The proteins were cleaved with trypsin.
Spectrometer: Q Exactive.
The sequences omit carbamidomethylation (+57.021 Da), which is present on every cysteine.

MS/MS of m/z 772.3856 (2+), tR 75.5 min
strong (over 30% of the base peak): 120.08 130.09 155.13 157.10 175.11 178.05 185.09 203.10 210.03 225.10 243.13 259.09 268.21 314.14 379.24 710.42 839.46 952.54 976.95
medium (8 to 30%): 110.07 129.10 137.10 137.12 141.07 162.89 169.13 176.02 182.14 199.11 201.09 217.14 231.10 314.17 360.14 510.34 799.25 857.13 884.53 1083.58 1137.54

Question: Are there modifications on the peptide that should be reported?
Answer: Yes. Present: a heavy SILAC label on K13.

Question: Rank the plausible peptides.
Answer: TTEEMLEAELELK[+8.0142]
Chance of being right: 0.99

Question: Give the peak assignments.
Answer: 185.09 (b2-H2O) | 952.54 (y8) | 203.10 (b2) | 259.09 (internal-EE) | 175.11 (a2) | 839.46 (y7) | 314.14 (b3-H2O) | 268.21 (y2) | 243.13 (internal-LE) | 710.42 (y6) | 379.24 (y3-H2O) | 155.13 (y1) | 360.14 (internal-TEE) | 1083.58 (y9) | 510.34 (y4) | 314.17 (internal-LEA) | 201.09 (internal-EA) | 231.10 (internal-TE) | 137.12 (y1-H2O)

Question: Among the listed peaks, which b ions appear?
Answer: b2.

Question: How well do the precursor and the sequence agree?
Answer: We calculate m/z 772.3862, so the error is -0.8 ppm.